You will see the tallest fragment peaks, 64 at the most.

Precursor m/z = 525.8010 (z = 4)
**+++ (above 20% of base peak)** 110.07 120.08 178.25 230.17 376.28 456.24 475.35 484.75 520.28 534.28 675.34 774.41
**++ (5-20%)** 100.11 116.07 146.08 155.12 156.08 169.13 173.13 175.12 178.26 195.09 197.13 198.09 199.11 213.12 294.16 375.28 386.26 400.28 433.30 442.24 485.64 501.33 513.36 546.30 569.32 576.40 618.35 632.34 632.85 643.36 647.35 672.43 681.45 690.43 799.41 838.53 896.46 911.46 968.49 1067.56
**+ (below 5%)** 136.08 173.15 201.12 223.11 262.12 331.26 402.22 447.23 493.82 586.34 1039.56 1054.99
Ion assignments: y1 +K[TMT6plex] (376.28), y2 +V (475.35), y3 +T (576.40), y4 +N (690.43), b3 +[TMT6plex]-MGQ (546.30), b4 +E (675.34), b5 +V (774.41), b6 +H (911.46), b6^2 (456.24), b7 +G (968.49), b7^2 (484.75), b8 +V (1067.56), b8^2 (534.28), b10^2 +PV (632.34), y4-H2O (672.43), b6-H2O^2 (447.23), a4 (647.35), a8 (1039.56), int(VP-CO) (169.13), int(TV-CO) (173.13), int(HG) (195.09), int(VP) (197.13), int(TV) (201.12), int(FN) (262.12), int(VHG) (294.16), Imm-H (110.07), Imm-F (120.08), whole tag (230.17), b10^2 13C (632.85)
ID: [TMT6plex]-MGQEVHGVPVFNTVK[TMT6plex]
Est. probability: 99%
Formula: C89[13C]8H156N22[15N]2O25S
Calculated monoisotopic mass: 2099.1603 Da
Error: +6.9 ppm
Bond coverage: 11 of 14
Neutral mass: 2099.175 Da
Order not fixed by the main ion series: M1-Q3, P9-V10

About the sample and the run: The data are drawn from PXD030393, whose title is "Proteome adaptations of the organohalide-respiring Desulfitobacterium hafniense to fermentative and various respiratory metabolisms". The sample is from Desulfitobacterium hafniense DCB-2. Conditions of this sample: strain: DCB-2; material: cells; extract: OFF-Gel peptide fraction; fraction: 10. The protease here was trypsin. Spectra were acquired by HCD fragmentation; the instrument was Orbitrap Fusion Lumos.